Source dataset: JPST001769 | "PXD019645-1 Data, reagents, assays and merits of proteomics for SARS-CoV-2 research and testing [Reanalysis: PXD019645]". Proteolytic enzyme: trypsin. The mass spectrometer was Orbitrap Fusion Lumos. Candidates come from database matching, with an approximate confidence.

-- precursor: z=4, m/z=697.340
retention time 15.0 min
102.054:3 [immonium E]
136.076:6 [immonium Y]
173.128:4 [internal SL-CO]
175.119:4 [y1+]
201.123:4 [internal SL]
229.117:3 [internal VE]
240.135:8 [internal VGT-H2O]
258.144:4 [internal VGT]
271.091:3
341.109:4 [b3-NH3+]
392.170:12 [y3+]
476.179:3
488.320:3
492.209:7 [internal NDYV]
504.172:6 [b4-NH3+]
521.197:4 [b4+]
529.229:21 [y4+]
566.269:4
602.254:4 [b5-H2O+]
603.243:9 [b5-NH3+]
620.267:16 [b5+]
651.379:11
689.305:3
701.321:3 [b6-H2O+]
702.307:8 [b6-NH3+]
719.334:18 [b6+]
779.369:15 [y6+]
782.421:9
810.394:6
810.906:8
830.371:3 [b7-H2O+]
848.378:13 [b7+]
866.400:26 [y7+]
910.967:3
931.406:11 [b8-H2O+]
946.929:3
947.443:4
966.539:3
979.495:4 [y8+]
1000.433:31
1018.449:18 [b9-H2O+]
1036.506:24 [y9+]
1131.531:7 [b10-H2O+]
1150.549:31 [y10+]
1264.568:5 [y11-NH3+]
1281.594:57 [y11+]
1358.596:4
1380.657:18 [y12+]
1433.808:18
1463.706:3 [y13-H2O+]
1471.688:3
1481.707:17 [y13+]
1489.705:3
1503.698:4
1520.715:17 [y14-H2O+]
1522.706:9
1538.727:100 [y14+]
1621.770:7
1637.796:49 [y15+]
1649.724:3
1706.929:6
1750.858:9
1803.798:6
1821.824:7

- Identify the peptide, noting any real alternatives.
  QNDYVVETSLVGTVMNGLSHLHGC(cam)R (0.99)

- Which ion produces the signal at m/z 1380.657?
  The peak at m/z 1380.657 belongs to y12+, i.e. the last 12 residues (VMNGLSHLHGCR), charge 1+.

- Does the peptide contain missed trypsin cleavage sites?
  None.